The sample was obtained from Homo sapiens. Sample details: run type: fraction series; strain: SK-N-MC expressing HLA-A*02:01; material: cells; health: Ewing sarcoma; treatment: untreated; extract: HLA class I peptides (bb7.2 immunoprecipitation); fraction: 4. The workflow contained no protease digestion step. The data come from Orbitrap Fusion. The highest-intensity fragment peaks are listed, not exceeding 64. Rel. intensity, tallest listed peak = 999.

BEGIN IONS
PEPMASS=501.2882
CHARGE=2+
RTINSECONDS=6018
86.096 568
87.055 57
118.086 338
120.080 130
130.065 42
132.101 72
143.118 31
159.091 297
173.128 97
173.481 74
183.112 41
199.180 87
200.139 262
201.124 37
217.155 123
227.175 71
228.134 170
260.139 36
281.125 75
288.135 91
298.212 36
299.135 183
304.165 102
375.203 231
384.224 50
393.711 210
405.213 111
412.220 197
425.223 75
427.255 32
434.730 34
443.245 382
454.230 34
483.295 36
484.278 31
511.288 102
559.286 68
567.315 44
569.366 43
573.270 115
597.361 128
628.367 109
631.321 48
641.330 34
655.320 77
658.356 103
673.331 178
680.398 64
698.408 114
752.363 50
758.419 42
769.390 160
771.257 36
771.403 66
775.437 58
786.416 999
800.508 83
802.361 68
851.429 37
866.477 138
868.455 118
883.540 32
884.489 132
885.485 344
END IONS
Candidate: LLAEGITWV, 0.99
Elemental formula: C48H76N10O13
Calculated mass: 1000.5593 Da
Mass error: +2.5 ppm
Intensity explained: 29%
Bonds covered: 7 of 8
Protein: Calcium load-activated calcium channel (TMCO1, Q9UM00)
Measured neutral mass: 1000.562 Da
Peak annotations:
* 118.086 = y1
* 304.165 = y2
* 405.213 = y3
* 227.175 = b2
* 298.212 = b3
* 427.255 = b4
* 484.278 = b5
* 597.361 = b6
* 698.408 = b7
* 884.489 = b8
* 680.398 = b7-H2O
* 866.477 = b8-H2O
* 199.180 = a2
* 569.366 = a6
* 86.096 = immonium L/I
* 159.091 = immonium W
Apparently also in the isolation window: NLFPSNLVV, 2+, precursor 501.79. Ions: y2 217.155, b2 228.134, b3 375.203, b5 559.286, y6 628.367, b6 673.331, y7 775.437, b7 786.416, b8 885.485